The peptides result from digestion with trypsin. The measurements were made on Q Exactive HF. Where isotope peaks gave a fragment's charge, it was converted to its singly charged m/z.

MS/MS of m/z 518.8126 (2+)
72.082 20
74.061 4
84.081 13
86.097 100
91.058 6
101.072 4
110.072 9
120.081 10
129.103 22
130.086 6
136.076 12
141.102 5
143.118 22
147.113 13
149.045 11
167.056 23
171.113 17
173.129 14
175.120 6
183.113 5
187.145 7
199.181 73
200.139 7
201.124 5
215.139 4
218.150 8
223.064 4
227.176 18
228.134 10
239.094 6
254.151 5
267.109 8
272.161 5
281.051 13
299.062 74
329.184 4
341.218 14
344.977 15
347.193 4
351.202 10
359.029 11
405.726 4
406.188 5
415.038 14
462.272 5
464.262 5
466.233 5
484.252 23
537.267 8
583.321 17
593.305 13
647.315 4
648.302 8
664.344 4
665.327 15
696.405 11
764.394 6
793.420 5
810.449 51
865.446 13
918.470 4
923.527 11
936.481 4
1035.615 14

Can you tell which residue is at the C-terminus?
K = lysine.

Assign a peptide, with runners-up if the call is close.
IINLVHEAK
Confidence in the match: 0.99

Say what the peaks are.
72.08  immonium V
84.08  immonium K-NH3
86.10  immonium L/I
110.07  immonium H
129.10  y1-H2O
130.09  y1-NH3
147.11  y1
199.18  a2
200.14  y2-H2O
201.12  y2-NH3
218.15  y2
227.18  b2
228.13  internal IN
267.11  internal HE
329.18  y3-H2O
341.22  b3
347.19  y3
405.73  y7++
462.27  y8++
464.26  internal NLVH
484.25  y4
583.32  y5
696.41  y6
793.42  y7-NH3
810.45  y7
923.53  y8

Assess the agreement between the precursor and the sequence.
Calculated m/z 518.8111 implies an error of +2.9 ppm.

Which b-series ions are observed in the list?
b2 and b3.

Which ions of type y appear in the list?
y1, y2, y3, y4, y5, y6, y7 and y8.

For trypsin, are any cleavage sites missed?
It has none.